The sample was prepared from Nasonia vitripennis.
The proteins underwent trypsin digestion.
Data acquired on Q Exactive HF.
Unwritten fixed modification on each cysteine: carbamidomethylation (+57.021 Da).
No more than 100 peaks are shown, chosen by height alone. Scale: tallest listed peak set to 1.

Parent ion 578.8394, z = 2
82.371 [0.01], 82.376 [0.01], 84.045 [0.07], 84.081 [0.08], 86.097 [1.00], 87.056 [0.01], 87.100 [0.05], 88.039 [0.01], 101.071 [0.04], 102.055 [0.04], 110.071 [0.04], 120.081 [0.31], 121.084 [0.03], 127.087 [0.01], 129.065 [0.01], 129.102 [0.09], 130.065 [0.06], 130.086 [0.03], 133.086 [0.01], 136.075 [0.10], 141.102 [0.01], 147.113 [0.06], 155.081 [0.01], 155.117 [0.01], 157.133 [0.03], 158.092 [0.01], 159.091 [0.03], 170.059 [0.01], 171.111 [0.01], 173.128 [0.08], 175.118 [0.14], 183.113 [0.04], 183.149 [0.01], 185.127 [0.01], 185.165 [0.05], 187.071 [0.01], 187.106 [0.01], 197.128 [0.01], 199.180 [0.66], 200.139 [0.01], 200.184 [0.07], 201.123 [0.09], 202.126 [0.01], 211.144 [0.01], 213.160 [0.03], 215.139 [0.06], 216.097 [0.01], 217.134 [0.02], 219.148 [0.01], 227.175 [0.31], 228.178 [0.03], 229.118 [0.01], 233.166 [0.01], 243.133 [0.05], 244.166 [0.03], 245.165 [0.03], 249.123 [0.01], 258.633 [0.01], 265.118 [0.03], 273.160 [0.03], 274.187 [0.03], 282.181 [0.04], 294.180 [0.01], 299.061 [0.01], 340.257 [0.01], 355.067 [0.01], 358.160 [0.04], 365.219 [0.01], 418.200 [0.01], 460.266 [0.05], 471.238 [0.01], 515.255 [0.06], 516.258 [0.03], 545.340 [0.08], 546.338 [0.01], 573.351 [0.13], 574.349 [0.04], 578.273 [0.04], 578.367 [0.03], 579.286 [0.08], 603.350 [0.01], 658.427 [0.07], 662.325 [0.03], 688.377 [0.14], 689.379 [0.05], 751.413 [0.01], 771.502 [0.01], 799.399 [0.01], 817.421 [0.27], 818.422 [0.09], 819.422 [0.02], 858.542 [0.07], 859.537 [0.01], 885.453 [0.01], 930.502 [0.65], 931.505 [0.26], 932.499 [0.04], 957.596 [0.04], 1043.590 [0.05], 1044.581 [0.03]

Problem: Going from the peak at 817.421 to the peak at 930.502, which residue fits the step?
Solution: The spacing of 113.081 matches leucine or isoleucine (L/I), whose residue mass is 113.084.

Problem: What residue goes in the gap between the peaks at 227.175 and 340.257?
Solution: The difference is 113.082, which corresponds to leucine or isoleucine (L/I), residue mass 113.084.

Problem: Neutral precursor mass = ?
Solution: Take the m/z, subtract 1.00728, multiply what remains by 2, and you get 1155.664 Da.

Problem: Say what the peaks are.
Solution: y1 +R (175.118), y2 +V (274.187), y3 +W (460.266), y4 +L (573.351), y5 +D (688.377), y6 +E (817.421), y7 +I (930.502), y8 +I (1043.590), b2 +II (227.175), b3 +I (340.257), y1-NH3 (158.092), a2 (199.180), int(DL-CO) (201.123), int(IE-CO) (215.139), int(DL) (229.118), int(IE) (243.133), int(IED) (358.160), imm(E-H2O) (84.045), imm(L/I) (86.097), imm(D) (88.039), imm(E) (102.055), imm(W) (159.091), imm(L/I) isotope (87.100), a2 isotope (200.184), int(DL-CO) isotope (202.126), b2 isotope (228.178), y5 isotope (689.379), y6 isotope (818.422), y6 2nd isotope (819.422), y7 isotope (931.505)

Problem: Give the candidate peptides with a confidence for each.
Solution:
#1 IIIEDLWVR (0.99)

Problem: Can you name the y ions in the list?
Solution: y1, y2, y3, y4, y5, y6, y7 and y8.